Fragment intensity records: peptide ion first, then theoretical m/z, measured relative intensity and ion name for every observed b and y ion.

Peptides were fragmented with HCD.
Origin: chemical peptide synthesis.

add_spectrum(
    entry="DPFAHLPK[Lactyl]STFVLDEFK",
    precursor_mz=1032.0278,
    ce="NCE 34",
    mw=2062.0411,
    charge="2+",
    mz=np.array([147.113, 213.087, 294.181, 360.155, 423.224, 431.193, 538.251, 568.251, 651.335, 681.336, 750.403, 897.472, 978.504, 1085.551, 1285.667, 1382.720, 1412.721, 1495.804, 1632.863]),
    intensity=np.array([198, 152, 345, 213, 161, 235, 170, 569, 240, 470, 109, 75, 54, 168, 72, 999, 62, 123, 53]),
    ion=["y1", "b2", "y2", "b3", "y3", "b4", "y4", "b5", "y5", "b6", "y6", "y7", "b8", "y9", "y10", "y11", "b12", "y12", "y13"]
)

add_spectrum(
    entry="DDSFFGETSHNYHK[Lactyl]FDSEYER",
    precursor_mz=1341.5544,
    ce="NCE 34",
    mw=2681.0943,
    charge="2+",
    mz=np.array([175.119, 318.093, 467.225, 683.299, 798.326, 945.395, 1035.943, 1123.433, 1145.511, 1226.527, 1237.476, 1282.570, 1445.633, 1537.598, 1559.676]),
    intensity=np.array([502, 273, 224, 999, 275, 432, 142, 126, 485, 211, 176, 517, 192, 146, 406]),
    ion=["y1", "b3", "y3", "y5", "y6", "y7", "y16(2+)", "b10", "y8", "y19(2+)", "b11", "y9", "y10", "b13", "y11"]
)

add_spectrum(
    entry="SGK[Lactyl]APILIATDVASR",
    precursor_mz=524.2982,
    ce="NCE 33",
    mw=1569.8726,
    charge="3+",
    mz=np.array([173.092, 175.119, 262.151, 333.188, 345.177, 416.214, 426.763, 432.257, 513.267, 547.283, 626.351, 648.331, 719.368, 739.435, 832.452]),
    intensity=np.array([50, 324, 79, 207, 329, 347, 45, 523, 166, 384, 419, 661, 999, 592, 264]),
    ion=["b3(2+)", "y1", "y2", "y3", "b3", "b4", "b8(2+)", "y4", "b5", "y5", "b6", "y6", "y7", "b7", "y8"]
)